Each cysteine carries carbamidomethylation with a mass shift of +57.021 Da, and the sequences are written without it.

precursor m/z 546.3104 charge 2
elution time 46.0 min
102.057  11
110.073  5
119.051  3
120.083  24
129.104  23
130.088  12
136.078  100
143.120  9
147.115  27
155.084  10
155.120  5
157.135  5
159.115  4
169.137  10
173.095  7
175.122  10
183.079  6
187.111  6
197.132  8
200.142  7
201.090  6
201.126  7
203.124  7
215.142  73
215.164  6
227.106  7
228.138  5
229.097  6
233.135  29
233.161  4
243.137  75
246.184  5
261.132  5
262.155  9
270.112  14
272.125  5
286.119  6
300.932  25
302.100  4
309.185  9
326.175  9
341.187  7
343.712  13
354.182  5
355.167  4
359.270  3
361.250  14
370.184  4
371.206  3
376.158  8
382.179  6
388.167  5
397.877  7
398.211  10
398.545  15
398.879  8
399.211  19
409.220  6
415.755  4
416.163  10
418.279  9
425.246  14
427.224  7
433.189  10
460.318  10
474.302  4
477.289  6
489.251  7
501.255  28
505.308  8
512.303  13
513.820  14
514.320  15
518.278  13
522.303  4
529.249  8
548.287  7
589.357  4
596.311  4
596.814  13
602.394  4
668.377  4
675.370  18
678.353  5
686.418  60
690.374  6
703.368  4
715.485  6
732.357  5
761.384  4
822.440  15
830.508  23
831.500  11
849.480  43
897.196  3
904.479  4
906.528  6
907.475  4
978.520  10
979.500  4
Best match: LEYPEVTLK
Probability correct: 99%
Mods: none
Elemental formula: C51H82N10O16
Calculated monoisotopic mass: 1090.5910 Da
Cleavages seen: 7 of 8
Protein: Probable cell division protein WhiA (whiA, A0A2R7ZY59)
Residues: 268-276
Organism: Carnobacterium divergens
Order not fixed by the main ion series: T7-L8
Peak assignments: 102.057 = immonium E | 129.104 = y1-H2O | 130.088 = y1-NH3 | 136.078 = immonium Y | 147.115 = y1 | 215.142 = a2 | 243.137 = b2 | 326.175 = PEV internal | 343.712 = y6^2 | 361.250 = y3 | 425.246 = y7^2 | 427.224 = PEVT internal | 460.318 = y4 | 589.357 = y5 | 686.418 = y6 | 849.480 = y7 | 978.520 = y8

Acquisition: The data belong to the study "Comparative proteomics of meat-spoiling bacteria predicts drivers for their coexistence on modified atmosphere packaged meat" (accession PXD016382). The proteins had been digested by trypsin. Fragmentation by HCD; spectra measured on Q Exactive HF-X.